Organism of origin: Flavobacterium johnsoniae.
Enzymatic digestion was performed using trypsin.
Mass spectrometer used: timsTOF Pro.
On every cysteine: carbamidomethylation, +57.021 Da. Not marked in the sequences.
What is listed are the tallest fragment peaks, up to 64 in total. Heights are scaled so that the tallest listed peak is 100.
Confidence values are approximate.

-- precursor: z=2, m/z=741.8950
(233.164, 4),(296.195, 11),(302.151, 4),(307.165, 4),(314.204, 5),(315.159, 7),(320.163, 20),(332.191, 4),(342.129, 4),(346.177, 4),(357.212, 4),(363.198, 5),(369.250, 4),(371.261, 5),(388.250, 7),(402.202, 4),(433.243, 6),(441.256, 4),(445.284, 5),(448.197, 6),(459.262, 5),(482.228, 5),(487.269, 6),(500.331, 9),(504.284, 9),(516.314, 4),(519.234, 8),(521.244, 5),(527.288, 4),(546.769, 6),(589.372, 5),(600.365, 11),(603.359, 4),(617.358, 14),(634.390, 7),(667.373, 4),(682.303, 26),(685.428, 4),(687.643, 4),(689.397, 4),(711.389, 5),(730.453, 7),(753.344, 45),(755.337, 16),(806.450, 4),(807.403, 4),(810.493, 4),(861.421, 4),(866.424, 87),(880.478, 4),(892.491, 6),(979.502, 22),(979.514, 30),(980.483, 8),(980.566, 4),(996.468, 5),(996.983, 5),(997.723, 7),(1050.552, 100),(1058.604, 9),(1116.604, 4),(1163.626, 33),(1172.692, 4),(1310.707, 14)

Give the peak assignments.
{"b3-H2O": 302.151, "b3": 320.163, "int(ALLA)": 369.250, "b4": 433.243, "int(FIAL)": 445.284, "y4": 448.197, "b5": 504.284, "y5": 519.234, "a6": 589.372, "b6": 617.358, "y6": 682.303, "b7": 730.453, "y7": 753.344, "y8": 866.424, "y9": 979.514, "y10": 1050.552, "y11": 1163.626, "y12": 1310.707}

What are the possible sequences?
1. TAFIALLAYADGEK: high

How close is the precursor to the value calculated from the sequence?
Error in ppm: -0.8 (calculated m/z 741.8956).

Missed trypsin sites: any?
Zero missed sites.

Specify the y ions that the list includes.
y4, y5, y6, y7, y8, y9, y10, y11 and y12.